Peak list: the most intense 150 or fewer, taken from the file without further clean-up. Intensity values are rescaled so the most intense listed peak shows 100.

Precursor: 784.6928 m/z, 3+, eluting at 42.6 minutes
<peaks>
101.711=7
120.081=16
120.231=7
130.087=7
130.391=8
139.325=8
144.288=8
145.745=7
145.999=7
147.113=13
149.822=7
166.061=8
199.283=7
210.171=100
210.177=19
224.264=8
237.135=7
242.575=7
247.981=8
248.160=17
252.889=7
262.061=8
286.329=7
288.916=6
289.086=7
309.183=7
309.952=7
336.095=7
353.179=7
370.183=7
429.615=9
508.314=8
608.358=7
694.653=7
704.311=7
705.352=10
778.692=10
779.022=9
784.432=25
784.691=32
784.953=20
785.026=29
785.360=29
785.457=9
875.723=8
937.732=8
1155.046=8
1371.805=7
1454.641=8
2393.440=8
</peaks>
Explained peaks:
  147.113 y1
  248.160 y2
  508.314 y4
  705.352 b6
  353.179 b6^2+
  130.087 y1-17
  778.692 parent-18^3+
  784.691 parent^3+
  120.081 immonium F
  779.022 parent-18^3+ isotope
  785.026 parent^3+ isotope
  785.360 parent^3+ 2nd isotope
Plausible peptides: {"LHM(ox)HGIFTNDQEM(ox)EEFLTK": "60%"}
Neutral mass: 2351.057 Da

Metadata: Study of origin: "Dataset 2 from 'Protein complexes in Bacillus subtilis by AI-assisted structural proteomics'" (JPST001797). The analysed material came from Bacillus subtilis subsp. subtilis str. 168. Cleaved with trypsin. The spectra were recorded on Q Exactive HF.